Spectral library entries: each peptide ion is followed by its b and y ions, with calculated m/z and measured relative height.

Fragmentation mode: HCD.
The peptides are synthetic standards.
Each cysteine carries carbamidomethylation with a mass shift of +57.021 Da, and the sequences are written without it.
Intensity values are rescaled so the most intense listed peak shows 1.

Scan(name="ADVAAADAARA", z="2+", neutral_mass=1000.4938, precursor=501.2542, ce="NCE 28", masses=[187.071, 246.156, 286.140, 287.651, 317.193, 323.169, 357.177, 358.688, 388.230, 408.222, 428.214, 456.730, 465.736, 499.251, 503.257, 574.294, 614.278, 645.331, 685.315, 716.369, 815.437, 930.464], heights=[0.17, 0.04, 0.81, 0.01, 0.07, 0.03, 0.39, 0.03, 0.22, 0.11, 0.20, 0.01, 0.01, 0.05, 0.41, 0.77, 0.01, 1.00, 0.01, 0.80, 0.08, 0.01], assignment=["b2+", "y2+", "b3+", "y6++", "y3+", "y7++", "b4+", "y8++", "y4+", "y9++", "b5+", "b10++", "y10++", "b6+", "y5+", "y6+", "b7+", "y7+", "b8+", "y8+", "y9+", "y10+"])

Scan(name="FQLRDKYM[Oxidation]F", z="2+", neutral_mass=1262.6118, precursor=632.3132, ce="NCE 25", masses=[166.086, 276.134, 313.122, 389.218, 476.185, 476.256, 545.319, 549.774, 558.779, 604.280, 660.346, 719.307, 788.441, 875.408, 951.505, 988.492], heights=[0.05, 0.23, 0.33, 0.03, 0.16, 0.17, 0.06, 0.74, 1.00, 0.06, 0.14, 0.04, 0.34, 0.07, 0.48, 0.24], assignment=["y1+", "b2+", "y2+", "b3+", "y3+", "b7++", "b4+", "b8++", "y8++", "y4+", "b5+", "y5+", "b6+", "y6+", "b7+", "y7+"])

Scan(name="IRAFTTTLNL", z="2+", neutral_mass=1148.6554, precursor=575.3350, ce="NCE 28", masses=[132.102, 246.145, 270.192, 359.229, 396.224, 488.298, 589.346, 690.393, 791.441, 904.525, 1018.568, 1036.579], heights=[0.25, 0.43, 0.05, 0.05, 0.03, 0.13, 0.10, 0.22, 0.84, 1.00, 0.42, 0.16], assignment=["y1+", "y2+", "b2+", "y3+", "b7++", "b4+", "b5+", "b6+", "b7+", "b8+", "b9+", "y9+"])

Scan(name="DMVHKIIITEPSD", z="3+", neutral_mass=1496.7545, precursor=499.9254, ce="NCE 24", masses=[134.045, 221.077, 247.075, 318.130, 346.143, 362.694, 419.236, 475.778, 483.202, 526.302, 576.817, 590.823, 611.297, 639.350, 682.866, 724.381, 837.465, 950.549, 1051.597, 1180.639], heights=[0.89, 0.19, 0.09, 0.34, 0.06, 0.04, 0.10, 0.07, 0.06, 0.08, 0.16, 1.00, 0.03, 0.22, 0.43, 0.08, 0.08, 0.10, 0.03, 0.05], assignment=["y1+", "y2+", "b2+", "y3+", "b3+", "b6++", "b7++", "b8++", "b4+", "b9++", "y10++", "b10++", "b5+", "b11++", "b12++", "b6+", "b7+", "b8+", "b9+", "b10+"])

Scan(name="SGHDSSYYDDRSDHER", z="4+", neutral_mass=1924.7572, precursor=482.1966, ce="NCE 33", masses=[145.061, 175.119, 221.114, 267.132, 282.120, 304.162, 305.474, 397.147, 398.171, 400.194, 441.220, 452.525, 457.707, 484.179, 515.221, 556.247, 571.211, 594.575, 596.753, 643.279, 678.284, 721.800, 734.274, 822.830], heights=[0.01, 0.18, 0.01, 0.02, 0.07, 0.04, 0.12, 0.10, 0.09, 0.13, 0.22, 0.01, 0.52, 0.08, 0.80, 0.02, 0.23, 0.02, 1.00, 0.03, 0.21, 0.05, 0.09, 0.02], assignment=["b2+", "y1+", "y3++", "y6+++", "b3+", "y2+", "y7+++", "b4+", "y9+++", "y6++", "y3+", "y10+++", "y7++", "b5+", "y8++", "y4+", "b6+", "y14+++", "y9++", "y5+", "y10++", "y11++", "b7+", "y13++"])

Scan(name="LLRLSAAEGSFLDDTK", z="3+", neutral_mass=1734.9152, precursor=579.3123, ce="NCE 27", masses=[147.113, 227.175, 248.160, 327.719, 363.187, 363.237, 369.687, 413.203, 427.758, 456.269, 478.214, 499.785, 591.298, 654.430, 725.467, 738.367, 755.381, 811.923, 825.399, 854.509, 882.420, 911.531, 998.563, 1011.463], heights=[0.43, 0.40, 0.37, 0.07, 0.09, 0.15, 0.21, 0.11, 0.24, 0.21, 0.64, 0.08, 0.90, 0.54, 0.95, 0.70, 0.14, 0.24, 0.35, 0.40, 1.00, 0.29, 0.21, 0.23], assignment=["y1+", "b2+", "y2+", "b6++", "y3+", "b7++", "y6++", "y7++", "b8++", "b9++", "y4+", "b10++", "y5+", "b6+", "b7+", "y6+", "y14++", "y15++", "y7+", "b8+", "y8+", "b9+", "b10+", "y9+"])